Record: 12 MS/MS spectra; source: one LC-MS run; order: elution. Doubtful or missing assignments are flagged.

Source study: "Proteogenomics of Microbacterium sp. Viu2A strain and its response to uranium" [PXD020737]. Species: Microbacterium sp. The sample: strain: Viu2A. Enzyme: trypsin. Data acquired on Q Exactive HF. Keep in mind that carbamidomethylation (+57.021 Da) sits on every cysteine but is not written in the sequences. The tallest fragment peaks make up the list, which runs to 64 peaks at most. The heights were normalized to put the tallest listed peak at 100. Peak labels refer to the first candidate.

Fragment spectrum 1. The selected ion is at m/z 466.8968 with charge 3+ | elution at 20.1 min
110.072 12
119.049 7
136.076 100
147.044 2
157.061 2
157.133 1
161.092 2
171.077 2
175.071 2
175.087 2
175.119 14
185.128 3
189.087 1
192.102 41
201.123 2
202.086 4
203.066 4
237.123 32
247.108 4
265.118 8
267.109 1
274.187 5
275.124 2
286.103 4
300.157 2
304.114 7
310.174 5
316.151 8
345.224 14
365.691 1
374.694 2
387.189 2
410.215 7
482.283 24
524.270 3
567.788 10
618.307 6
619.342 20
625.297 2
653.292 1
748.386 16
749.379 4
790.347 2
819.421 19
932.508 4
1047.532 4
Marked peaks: y1 +R 175.119 | y2 +V 274.187 | y3 +A 345.224 | y4 +H 482.283 | y5 +H 619.342 | y5 2+ 310.174 | y6 +E 748.386 | y6 2+ 374.694 | y7 +A 819.421 | y7 2+ 410.215 | y8 +L 932.508 | y9 +D 1047.532 | y9 2+ 524.270 | y10 2+ +S 567.788 | y11 2+ +T 618.307 | b2 +YT 265.118 | y6-H2O 2+ 365.691 | b2-H2O 247.108 | a2 237.123 | int LA-CO 157.133 | int TS-CO 161.092 | int TS-H2O 171.077 | int SD-CO 175.071 | int LA 185.128 | int TS 189.087 | int SD 203.066 | int EH 267.109 | int HH 275.124 | int TSD-H2O 286.103 | int DLA 300.157 | int TSD 304.114 | int SDL 316.151 | int SDLA 387.189 | imm(H) 110.072 | imm(Y) 136.076
Leading candidate: YTSDLAEHHAVR, 99%

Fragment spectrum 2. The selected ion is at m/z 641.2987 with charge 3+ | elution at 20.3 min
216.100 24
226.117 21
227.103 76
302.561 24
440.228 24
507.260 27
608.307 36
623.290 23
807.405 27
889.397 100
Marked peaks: y5 507.260 | y6 +T 608.307 | y8 +AQ 807.405 | b8 889.397 | b2-H2O 226.117 | b2-NH3 227.103 | int SQ 216.100
Leading candidate: DKVESQSDPEAQTAAAM(ox)K, 60%

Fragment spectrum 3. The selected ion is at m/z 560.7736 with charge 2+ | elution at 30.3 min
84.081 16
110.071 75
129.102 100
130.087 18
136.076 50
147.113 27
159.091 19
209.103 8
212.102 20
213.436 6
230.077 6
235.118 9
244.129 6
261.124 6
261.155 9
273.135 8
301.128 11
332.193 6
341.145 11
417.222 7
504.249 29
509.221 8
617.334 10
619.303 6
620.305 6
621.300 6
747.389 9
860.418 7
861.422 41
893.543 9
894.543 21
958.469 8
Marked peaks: y4 417.222 | y5 +S 504.249 | y6 +L 617.334 | y8 +NE 860.418 | b2 +YP 261.124 | imm(Y) 136.076
Leading candidate: YPNELSGGQR, 90%

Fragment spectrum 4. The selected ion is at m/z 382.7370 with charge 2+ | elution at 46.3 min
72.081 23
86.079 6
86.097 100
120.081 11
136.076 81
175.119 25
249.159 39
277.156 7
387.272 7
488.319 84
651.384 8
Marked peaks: y5 488.319 | b2 +YL 277.156 | a2 249.159 | imm(L/I) 86.097 | imm(Y) 136.076
Leading candidate: YLAAAKK, 60%

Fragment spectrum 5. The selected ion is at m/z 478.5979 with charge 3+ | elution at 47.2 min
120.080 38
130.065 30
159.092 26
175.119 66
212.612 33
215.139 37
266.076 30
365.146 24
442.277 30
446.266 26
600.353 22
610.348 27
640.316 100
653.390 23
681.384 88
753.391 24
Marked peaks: y1 +R 175.119 | y5 640.316 | y6 +I 753.391 | b5 610.348 | b6 +A 681.384 | a6 653.390 | imm(W) 159.092
Leading candidate: RPAVWAIAQEHR, 90%

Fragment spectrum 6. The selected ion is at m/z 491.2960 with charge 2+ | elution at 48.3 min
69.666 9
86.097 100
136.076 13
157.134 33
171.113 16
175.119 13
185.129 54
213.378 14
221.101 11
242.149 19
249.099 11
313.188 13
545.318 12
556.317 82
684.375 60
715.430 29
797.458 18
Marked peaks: y1 +R 175.119 | y5 556.317 | y7 +GA 684.375 | y8 +L 797.458 | b2 +LA 185.129 | a2 157.134 | int LG 171.113 | int ALG 242.149 | int ALGA 313.188 | imm(L/I) 86.097
Leading candidate: LALGAPVNAR, 90%

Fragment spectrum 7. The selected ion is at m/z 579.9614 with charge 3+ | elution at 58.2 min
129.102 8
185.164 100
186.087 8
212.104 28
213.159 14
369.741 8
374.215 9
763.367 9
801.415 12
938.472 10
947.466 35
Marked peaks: y3 +AQR 374.215 | y8 801.415 | y9 +H 938.472 | y15 2+ 763.367 | b2 +IV 213.159 | a2 185.164 | int GQ 186.087
Leading candidate: IVGQAAMEHAAGLDAQR, 90%

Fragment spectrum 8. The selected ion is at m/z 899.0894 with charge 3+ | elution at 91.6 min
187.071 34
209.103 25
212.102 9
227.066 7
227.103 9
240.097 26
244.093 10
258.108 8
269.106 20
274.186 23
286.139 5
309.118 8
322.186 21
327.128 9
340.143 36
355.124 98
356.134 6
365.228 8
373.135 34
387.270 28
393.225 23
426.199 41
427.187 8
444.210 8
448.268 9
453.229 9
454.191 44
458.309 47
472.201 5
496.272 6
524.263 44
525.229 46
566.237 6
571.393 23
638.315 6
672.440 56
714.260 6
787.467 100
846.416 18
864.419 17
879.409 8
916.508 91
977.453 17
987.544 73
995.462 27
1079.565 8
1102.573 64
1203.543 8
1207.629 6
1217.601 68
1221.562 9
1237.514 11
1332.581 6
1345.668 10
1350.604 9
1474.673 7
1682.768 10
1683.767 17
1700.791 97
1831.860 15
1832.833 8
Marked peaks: y2 +VR 274.186 | y3 +L 387.270 | y4 +A 458.309 | y5 +L 571.393 | y6 +T 672.440 | y7 +D 787.467 | y8 +E 916.508 | y9 +A 987.544 | y10 +D 1102.573 | y11 +D 1217.601 | y12 +Q 1345.668 | y15 +PEE 1700.791 | y16 +M 1831.860 | b2 +EG 187.071 | b3 +A 258.108 | b4 +D 373.135 | b5 +V 472.201 | b9 864.419 | b10 +M 995.462 | b12 +PE 1221.562 | b13 +E 1350.604 | y15-H2O 1682.768 | y15-NH3 1683.767 | b3-H2O 240.097 | b4-H2O 355.124 | b5-H2O 454.191 | b6-H2O 525.229 | b7-H2O 638.315 | b9-H2O 846.416 | b10-H2O 977.453 | b12-H2O 1203.543 | b13-H2O 1332.581 | a5 444.210 | int AH 209.103 | int PE 227.103 | int QD 244.093 | int HM 269.106 | int ADV 286.139 | int IAH 322.186 | int AHM 340.143 | int AIAH 393.225 | int IAHM 453.229 | int PEEQDD 714.260
Leading candidate: EGADVAIAHMPEEQDDAEDTLALVR, 99%

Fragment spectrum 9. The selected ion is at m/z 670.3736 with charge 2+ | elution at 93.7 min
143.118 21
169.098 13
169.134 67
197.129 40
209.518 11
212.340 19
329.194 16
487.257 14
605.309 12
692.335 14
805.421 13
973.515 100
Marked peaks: y3 +PGR 329.194 | y5 +FE 605.309 | y6 +S 692.335 | y7 +L 805.421 | y9 +PA 973.515 | y9 2+ 487.257 | a2 143.118 | int PA 169.098 | int PV-CO 169.134 | int PV 197.129
Leading candidate: GIPVPALSFEPGR, 90%

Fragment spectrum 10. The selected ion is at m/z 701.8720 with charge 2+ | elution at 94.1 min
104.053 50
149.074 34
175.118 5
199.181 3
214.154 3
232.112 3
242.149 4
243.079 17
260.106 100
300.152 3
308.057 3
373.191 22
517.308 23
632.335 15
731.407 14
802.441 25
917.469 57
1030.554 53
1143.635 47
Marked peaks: y1 +R 175.118 | y5 517.308 | y6 +D 632.335 | y7 +V 731.407 | y8 +A 802.441 | y9 +D 917.469 | y10 +L 1030.554 | y11 +I 1143.635 | b2 +MQ 260.106 | b3 +I 373.191 | b2-NH3 243.079 | a2 232.112 | int QI-CO 214.154 | int QI 242.149 | imm(M) 104.053
Leading candidate: MQILDAVDAASLR, 99%

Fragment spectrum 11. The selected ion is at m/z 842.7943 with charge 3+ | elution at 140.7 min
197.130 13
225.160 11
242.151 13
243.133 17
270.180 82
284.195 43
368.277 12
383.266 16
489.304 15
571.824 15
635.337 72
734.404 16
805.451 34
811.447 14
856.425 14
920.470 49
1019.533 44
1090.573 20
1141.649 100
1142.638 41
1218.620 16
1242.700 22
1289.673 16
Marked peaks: y5 489.304 | y11 1141.649 | y12 +T 1242.700 | b3 +GLL 284.195 | int AVA 242.151
Leading candidate: GLLESSGGTAVALQTPVEDLVASLAK, 60%

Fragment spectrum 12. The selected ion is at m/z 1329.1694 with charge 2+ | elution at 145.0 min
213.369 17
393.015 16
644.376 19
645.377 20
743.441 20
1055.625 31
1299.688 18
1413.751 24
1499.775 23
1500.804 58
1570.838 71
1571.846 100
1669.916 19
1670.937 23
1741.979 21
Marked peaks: y5 644.376 | y6 +V 743.441 | y10 1055.625 | y12 +ED 1299.688 | y15 +ASL 1570.838 | y16 +V 1669.916 | y15 M+1 1571.846
Leading candidate: DTVGESAQEAVASLEDGGVVVIENLR, 60%